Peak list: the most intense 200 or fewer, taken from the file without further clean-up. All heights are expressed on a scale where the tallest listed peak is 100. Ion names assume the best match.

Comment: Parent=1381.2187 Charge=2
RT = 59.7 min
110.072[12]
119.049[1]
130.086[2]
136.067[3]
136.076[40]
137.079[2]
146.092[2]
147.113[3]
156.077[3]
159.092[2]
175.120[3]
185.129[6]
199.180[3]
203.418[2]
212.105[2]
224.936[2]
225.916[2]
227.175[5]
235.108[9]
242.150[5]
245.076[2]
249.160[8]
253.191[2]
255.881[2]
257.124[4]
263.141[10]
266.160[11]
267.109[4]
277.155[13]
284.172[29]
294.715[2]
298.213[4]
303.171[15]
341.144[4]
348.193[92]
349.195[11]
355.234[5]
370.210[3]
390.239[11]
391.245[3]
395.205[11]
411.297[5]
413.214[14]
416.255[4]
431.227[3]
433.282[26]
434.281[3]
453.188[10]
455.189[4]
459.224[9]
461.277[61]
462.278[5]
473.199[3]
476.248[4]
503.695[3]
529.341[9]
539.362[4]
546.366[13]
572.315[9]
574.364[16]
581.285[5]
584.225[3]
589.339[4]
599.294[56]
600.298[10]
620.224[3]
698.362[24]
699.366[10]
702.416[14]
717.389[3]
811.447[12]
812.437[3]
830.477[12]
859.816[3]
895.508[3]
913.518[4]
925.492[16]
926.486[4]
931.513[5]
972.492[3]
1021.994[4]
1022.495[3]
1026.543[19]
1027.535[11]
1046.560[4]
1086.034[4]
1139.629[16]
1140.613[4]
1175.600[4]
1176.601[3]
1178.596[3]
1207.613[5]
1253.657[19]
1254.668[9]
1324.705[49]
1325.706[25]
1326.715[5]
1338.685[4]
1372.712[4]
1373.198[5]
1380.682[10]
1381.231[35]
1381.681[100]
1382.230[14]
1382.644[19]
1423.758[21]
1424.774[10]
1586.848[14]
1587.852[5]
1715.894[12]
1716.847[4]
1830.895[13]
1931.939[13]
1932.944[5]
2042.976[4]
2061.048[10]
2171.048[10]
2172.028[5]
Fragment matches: 147.113 (y1), 284.172 (y2), 413.214 (y3), 599.294 (y4), 698.362 (y5), 811.447 (y6), 925.492 (y7), 1026.543 (y8), 1139.629 (y9), 1253.657 (y10), 1324.705 (y11), 1423.758 (y12), 1586.848 (y13), 1715.894 (y14), 1830.895 (y15), 1931.939 (y16), 1207.613 (y20^2), 185.129 (b2), 348.193 (b3), 461.277 (b4), 574.364 (b5), 702.416 (b6), 830.477 (b7), 931.513 (b8), 1046.560 (b9), 1175.600 (b10), 1338.685 (b11), 130.086 (y1-NH3), 266.160 (y2-H2O), 395.205 (y3-H2O), 581.285 (y4-H2O), 2042.976 (y17-NH3), 1021.994 (y17-NH3^2), 2171.048 (y18-NH3), 1086.034 (y18-NH3^2), 913.518 (b8-H2O), 433.282 (a4), 546.366 (a5), 1372.712 (p-NH3^2), 199.180 (int(LL-CO)), 227.175 (int(LL)), 235.108 (int(AY)), 242.150 (int(LQ)), 245.076 (int(DE)), 249.160 (int(YL-CO)), 257.124 (int(QQ)), 263.141 (int(YV)), 267.109 (int(EH)), 277.155 (int(YL)), 355.234 (int(LLQ)), 370.210 (int(LQQ)), 390.239 (int(YLL)), 453.188 (int(WEH)), 473.199 (int(QQTD)), 110.072 (Imm-H), 136.076 (Imm-Y), 159.092 (Imm-W), 137.079 (Imm-Y isotope), 349.195 (b3 isotope), 391.245 (int(YLL) isotope), 462.278 (b4 isotope), 600.298 (y4 isotope), 699.366 (y5 isotope), 1022.495 (y17-NH3^2 isotope), 1176.601 (b10 isotope), 1254.668 (y10 isotope), 1325.706 (y11 isotope), 1326.715 (y11 2nd isotope), 1587.852 (y13 isotope), 1932.944 (y16 isotope)
First choice: LAYLLQQTDEYVANLTNLVWEHK
Match confidence: very high
Other candidates: none
Precursor mass error: +3.8 ppm | Explained intensity: 71% | Bonds covered: 21 of 22 | Organism: Homo sapiens | Residues the ladder does not order: L1-A2

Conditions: Species: Homo sapiens. Protein cleavage by trypsin. The technique used to fragment the peptides was HCD.